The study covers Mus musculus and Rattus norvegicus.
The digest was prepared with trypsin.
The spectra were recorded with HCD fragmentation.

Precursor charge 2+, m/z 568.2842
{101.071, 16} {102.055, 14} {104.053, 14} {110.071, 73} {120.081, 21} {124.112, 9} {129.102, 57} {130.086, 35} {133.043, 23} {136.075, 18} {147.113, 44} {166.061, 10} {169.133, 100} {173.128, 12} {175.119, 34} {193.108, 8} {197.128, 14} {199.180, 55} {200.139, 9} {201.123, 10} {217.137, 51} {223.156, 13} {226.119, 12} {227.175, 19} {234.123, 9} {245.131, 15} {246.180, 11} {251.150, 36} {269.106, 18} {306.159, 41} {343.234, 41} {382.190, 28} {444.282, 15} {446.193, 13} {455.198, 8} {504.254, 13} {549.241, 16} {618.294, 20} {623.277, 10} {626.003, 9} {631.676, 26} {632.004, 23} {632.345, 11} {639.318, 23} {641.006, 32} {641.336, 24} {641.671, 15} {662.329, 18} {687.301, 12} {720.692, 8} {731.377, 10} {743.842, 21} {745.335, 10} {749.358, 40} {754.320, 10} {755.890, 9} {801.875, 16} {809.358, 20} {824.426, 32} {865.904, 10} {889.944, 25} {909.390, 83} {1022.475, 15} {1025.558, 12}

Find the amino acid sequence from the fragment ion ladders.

Precursor record: m/z 568.2842 | charge 2+ | neutral mass 1134.554 Da.

y-ion ladder, read starting at the C-terminus, from H2O plus a proton (19.018):
y1 175.119: +156.101 = R
y2 306.159: +131.040 = M
y4 549.241: +243.082 = possibly D + Q, or E + N, or G + W (order not shown)
y5 662.329: +113.088 = L/I
y6 749.358: +87.029 = S
y7 909.390: +160.032 = C(+57.02)
y8 1022.475: +113.085 = L/I
The last y ion falls 113.09 short of MH+, which corresponds to L/I

Result: LLC[+57.0215]SL{243.082}MR, incomplete where a mass is shown. Any L could be I.

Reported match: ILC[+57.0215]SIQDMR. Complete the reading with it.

Gap 243.082 -> QD (243.086)
Peptide mass: 1134.553 Da (calculated).

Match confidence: 0.99
Peak assignments:
909.390 y7
199.180 a2
306.159 y2
749.358 y6
175.119 y1
133.043 immonium C(cam)
227.175 b2
662.329 y5
549.241 y4
101.071 immonium Q
1022.475 y8
104.053 immonium M
446.193 y7-H2O++
455.198 y7++